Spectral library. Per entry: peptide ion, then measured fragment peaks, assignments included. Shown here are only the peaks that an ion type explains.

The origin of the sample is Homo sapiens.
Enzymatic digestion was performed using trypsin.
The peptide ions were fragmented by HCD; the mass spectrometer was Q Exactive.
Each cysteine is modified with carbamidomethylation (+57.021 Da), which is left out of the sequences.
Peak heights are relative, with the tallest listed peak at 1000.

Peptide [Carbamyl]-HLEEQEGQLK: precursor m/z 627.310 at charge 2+
• 101.07 125 Q immonium
• 102.05 61 E immonium
• 110.07 1000 H immonium
• 129.10 396 y_1-H2O
• 130.09 245 y_1-NH3
• 147.11 396 y_1
• 153.08 619 a_1
• 181.07 887 b_1
• 186.09 67 internal-GQ
• 230.11 34 internal-EQ-CO
• 240.10 31 internal-EQ-H2O
• 258.11 40 internal-EQ
• 260.20 366 y_2
• 294.15 276 b_2
• 297.12 42 internal-QEG-H2O
• 315.13 112 internal-QEG
• 388.25 41 y_3
• 423.19 32 b_3
• 445.28 343 y_4
• 552.24 62 b_4
• 574.32 171 y_5
• 618.79 450 precursor-NH3++
• 663.27 123 b_5-NH3
• 685.35 102 y_6-NH3
• 702.37 171 y_6
• 792.32 93 b_6-NH3
• 813.40 153 y_7-H2O
• 831.41 401 y_7
• 849.34 62 b_7-NH3
• 866.36 45 b_7
• 942.45 110 y_8-H2O
• 960.46 513 y_8
• 977.38 64 b_8-NH3
• 1073.54 523 y_9
Reliability: probable, 90%

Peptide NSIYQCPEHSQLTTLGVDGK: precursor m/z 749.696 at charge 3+
• 174.09 361 a_2
• 184.07 101 b_2-H2O
• 202.08 774 b_2
• 204.13 542 y_2
• 292.13 390 internal-YQ
• 297.16 654 b_3-H2O
• 301.15 114 y_3-H2O
• 315.16 820 b_3
• 319.16 429 y_3
• 452.16 147 internal-YQC
• 475.25 672 y_5
• 588.33 155 y_6
• 628.33 197 y_12++
• 689.38 180 y_7
• 741.38 424 y_14++
• 790.42 459 y_8
• 812.88 335 y_15-NH3++
• 813.38 374 y_15-NH3++ M+1
• 821.40 709 y_15++
• 876.43 146 y_16-H2O++
• 876.91 669 y_16-NH3++
• 966.95 1000 y_17++
• 1118.60 419 y_11
• 1255.65 210 y_12
• 1481.75 450 y_14
Reliability: secure, 99%

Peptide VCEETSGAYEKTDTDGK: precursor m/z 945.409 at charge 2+
• 204.13 366 y_2
• 260.11 216 b_2
• 389.15 207 b_3
• 420.21 189 y_4
• 535.23 181 y_5
• 601.23 204 b_5-H2O
• 636.28 322 y_6
• 686.82 243 y_13++
• 764.38 299 y_7
• 806.84 194 y_15-H2O++
• 893.42 295 y_8
• 1056.48 865 y_9
• 1184.54 954 y_11
• 1271.58 1000 y_12
• 1372.61 840 y_13
• 1686.66 275 b_15
Reliability: secure, 99%